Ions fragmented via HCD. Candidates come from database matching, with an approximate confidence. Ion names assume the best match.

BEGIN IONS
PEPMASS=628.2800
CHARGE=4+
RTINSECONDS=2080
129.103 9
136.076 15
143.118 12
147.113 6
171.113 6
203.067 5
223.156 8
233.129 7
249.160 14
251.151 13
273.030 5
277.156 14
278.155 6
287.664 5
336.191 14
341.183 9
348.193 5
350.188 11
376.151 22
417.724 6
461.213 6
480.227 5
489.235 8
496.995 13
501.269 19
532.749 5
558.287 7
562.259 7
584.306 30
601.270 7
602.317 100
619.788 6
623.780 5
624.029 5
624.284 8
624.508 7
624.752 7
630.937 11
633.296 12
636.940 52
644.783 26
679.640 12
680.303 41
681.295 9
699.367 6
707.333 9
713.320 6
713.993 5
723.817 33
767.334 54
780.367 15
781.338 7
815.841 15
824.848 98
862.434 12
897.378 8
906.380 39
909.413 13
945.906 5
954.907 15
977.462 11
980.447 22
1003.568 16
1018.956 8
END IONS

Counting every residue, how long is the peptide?
Peptide length = 22 residues.

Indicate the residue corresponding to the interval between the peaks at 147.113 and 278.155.
The distance between the peaks is 131.042, which fits the residue mass of methionine (M), 131.040.

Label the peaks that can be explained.
ion	m/z
y1	147.11
y2	278.16
y7	909.41
y9^2	601.27
y10^2	644.78
y11^2	680.30
y12^2	723.82
y13^2	767.33
y14^2	824.85
y15^2	906.38
y16^2	954.91
y16^3	636.94
b5	501.27
b6	602.32
b7	699.37
b7^2	350.19
b8	862.43
b9	977.46
b9^2	489.24
b10^2	532.75
y1-H2O	129.10
y14-H2O^2	815.84
y15-H2O^2	897.38
y16-H2O^2	945.91
b6-H2O	584.31
b7-H2O^2	341.18
b9-H2O^2	480.23
p-H2O^4	623.78
p-NH3^4	624.03
int(GL-CO)	143.12
int(GL)	171.11
int(SD)	203.07
int(PYD)	376.15
immonium Y	136.08
p-NH3^4 13C	624.28

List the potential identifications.
KGLSDTPYDSSASYEKENEMMK
Confidence: good
Close rivals: none

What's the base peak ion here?
m/z 602.317: b6, the first 6 residues (KGLSDT), charge 1+.

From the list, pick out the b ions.
b5, b6, b7, b8, b9 and b10.